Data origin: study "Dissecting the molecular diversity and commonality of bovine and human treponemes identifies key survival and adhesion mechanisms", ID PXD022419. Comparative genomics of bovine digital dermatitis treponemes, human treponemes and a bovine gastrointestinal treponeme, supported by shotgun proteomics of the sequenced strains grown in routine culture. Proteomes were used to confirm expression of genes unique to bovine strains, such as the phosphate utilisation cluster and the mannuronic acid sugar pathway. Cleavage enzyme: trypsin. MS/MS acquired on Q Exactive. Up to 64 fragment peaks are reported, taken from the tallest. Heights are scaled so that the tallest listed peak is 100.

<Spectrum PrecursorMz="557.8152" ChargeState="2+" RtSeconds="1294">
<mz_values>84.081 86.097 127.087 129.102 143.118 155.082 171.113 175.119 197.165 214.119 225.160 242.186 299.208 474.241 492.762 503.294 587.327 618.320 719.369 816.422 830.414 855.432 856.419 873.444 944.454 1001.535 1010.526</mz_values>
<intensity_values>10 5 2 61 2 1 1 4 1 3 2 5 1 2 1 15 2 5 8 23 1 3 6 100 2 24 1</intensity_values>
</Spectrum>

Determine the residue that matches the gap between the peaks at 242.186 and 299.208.
The match is glycine (G): gap 57.022, residue mass 57.021.

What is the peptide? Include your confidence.
LKGPTDSQIR
Match probability: 0.99

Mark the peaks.
84.081 imm(K-NH3), 86.097 imm(L/I), 127.087 GP-CO internal, 155.082 GP internal, 175.119 y1, 225.160 b2-NH3, 242.186 b2, 299.208 b3, 492.762 y9-NH3^2, 503.294 y4, 618.320 y5, 719.369 y6, 816.422 y7, 855.432 y8-H2O, 856.419 y8-NH3, 873.444 y8, 1001.535 y9

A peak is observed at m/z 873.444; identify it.
Ion: y8. m/z: 873.444. Corresponds to the last 8 residues (GPTDSQIR), charge 1+.

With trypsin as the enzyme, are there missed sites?
1 in total, after K2.

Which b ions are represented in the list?
b2 and b3.

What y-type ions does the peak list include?
y1, y4, y5, y6, y7, y8 and y9.